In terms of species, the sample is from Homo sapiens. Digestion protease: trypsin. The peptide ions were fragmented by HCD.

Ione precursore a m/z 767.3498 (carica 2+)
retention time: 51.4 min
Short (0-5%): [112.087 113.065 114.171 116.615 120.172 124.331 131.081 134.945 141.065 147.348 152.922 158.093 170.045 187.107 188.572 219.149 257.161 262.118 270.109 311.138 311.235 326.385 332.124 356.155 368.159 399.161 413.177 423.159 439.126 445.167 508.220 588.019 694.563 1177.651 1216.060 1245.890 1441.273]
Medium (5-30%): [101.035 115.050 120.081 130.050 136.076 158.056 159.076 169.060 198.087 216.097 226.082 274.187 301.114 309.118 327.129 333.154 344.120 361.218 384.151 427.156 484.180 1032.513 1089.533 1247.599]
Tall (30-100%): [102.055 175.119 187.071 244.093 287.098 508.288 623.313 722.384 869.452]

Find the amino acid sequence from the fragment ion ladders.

The precursor at m/z 767.3498, charge 2+, has a neutral mass of 1532.685 Da.

For the y series, read from the C-terminus and start from water plus a proton (19.018):
y1 175.119: +156.101 = R
y2 274.187: +99.068 = V
y3 361.218: +87.031 = S
y4 508.288: +147.070 = F
y5 623.313: +115.025 = D
y6 722.384: +99.071 = V
y7 869.452: +147.068 = F
y8 1032.513: +163.061 = Y
y9 1089.533: +57.020 = G
y11 1247.599: +158.066 = a gap that could be A + S, or G + T
From the last y ion to the intact peptide (MH+): 286.09 = a stretch of undetermined residues

The b series goes from the N-terminus, and its starting value is a proton (1.007):
b1 101.035: +100.028 = G with the terminal +43.01
b2 158.056: +57.021 = G
b3 287.098: +129.042 = E
b4 344.120: +57.022 = G
b5 445.167: +101.047 = T

The matched peptide reads (+43.01)-GGEGTGYFVDFSVR and has a calculated mass of 1532.690 Da.

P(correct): 0.99
Peak assignments: 175.119 y1, 274.187 y2, 361.218 y3, 508.288 y4, 623.313 y5, 722.384 y6, 869.452 y7, 1032.513 y8, 1089.533 y9, 1247.599 y11, 101.035 b1, 158.056 b2, 287.098 b3, 344.120 b4, 445.167 b5, 158.093 y1-NH3, 257.161 y2-NH3, 427.156 b5-H2O, 484.180 b6-H2O, 131.081 internal GT-CO, 141.065 internal GT-H2O, 159.076 internal GT, 169.060 internal GE-H2O, 187.071 internal GE, 187.107 internal SV, 198.087 internal GTG-H2O, 216.097 internal GTG, 226.082 internal GEG-H2O, 244.093 internal GEG, 311.138 internal YF, 368.159 internal GYF, 102.055 immonium E, 112.087 immonium R-NH3, 120.081 immonium F, 136.076 immonium Y